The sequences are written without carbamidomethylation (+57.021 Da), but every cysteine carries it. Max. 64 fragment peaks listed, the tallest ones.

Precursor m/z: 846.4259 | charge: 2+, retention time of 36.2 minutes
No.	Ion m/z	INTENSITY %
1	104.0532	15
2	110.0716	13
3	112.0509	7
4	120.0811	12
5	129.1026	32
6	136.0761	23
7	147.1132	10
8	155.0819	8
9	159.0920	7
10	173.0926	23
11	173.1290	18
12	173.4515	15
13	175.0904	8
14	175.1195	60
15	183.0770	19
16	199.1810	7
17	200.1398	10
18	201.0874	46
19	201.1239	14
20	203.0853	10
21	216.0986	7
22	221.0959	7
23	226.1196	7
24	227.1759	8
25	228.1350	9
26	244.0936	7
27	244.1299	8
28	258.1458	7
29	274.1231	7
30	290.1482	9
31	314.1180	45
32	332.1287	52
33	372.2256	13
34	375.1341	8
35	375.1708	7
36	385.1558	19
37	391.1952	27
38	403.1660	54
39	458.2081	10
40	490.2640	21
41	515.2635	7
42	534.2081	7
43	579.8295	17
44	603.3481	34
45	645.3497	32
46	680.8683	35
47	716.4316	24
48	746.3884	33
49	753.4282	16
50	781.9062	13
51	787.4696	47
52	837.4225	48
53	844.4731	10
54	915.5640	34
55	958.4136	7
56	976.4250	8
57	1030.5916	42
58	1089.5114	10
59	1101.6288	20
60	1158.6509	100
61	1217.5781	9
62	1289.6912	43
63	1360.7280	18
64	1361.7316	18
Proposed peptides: {"EAMAMGADKAILVTDR": 0.99}
Modifications: none | Formula: C70H122N20O24S2 | Bonds covered: 15 of 15 | Neutral mass: 1690.837 Da | Stretches of unproven order: none
Fragment ions:
* 175.1195 = y1
* 290.1482 = y2
* 391.1952 = y3
* 490.2640 = y4
* 603.3481 = y5
* 716.4316 = y6
* 787.4696 = y7
* 915.5640 = y8
* 1030.5916 = y9
* 1101.6288 = y10
* 1158.6509 = y11
* 579.8295 = y11^2+
* 1289.6912 = y12
* 645.3497 = y12^2+
* 1360.7280 = y13
* 680.8683 = y13^2+
* 746.3884 = y14^2+
* 781.9062 = y15^2+
* 201.0874 = b2
* 332.1287 = b3
* 403.1660 = b4
* 534.2081 = b5
* 976.4250 = b10
* 1089.5114 = b11
* 183.0770 = b2-18
* 314.1180 = b3-18
* 385.1558 = b4-18
* 958.4136 = b10-18
* 173.0926 = a2
* 375.1708 = a4
* 837.4225 = p-18^2+
* 173.1290 = int. VT-28
* 175.0904 = int. AM-28
* 199.1810 = int. IL-28
* 200.1398 = int. KA
* 201.1239 = int. VT
* 203.0853 = int. AM
* 227.1759 = int. IL
* 244.0936 = int. GAD
* 244.1299 = int. DK
* 274.1231 = int. AMA
* 375.1341 = int. MGAD
* 104.0532 = immonium M
* 1361.7316 = y13 M+1

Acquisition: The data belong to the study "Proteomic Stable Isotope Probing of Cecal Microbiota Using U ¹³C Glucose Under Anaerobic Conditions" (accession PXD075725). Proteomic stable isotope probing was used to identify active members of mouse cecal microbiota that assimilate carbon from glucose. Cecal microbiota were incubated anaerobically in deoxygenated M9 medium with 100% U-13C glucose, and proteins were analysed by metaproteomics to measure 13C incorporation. The sample: organism: mouse cecal microbiota; treatment: 100% U-13C glucose labelling; medium: deoxygenated M9 medium with 0.3 g/L sodium thioglycolate; setting: anaerobic incubation. Enzymatic digestion was performed using trypsin. The spectra come from Orbitrap Fusion Lumos, and fragmentation was by HCD.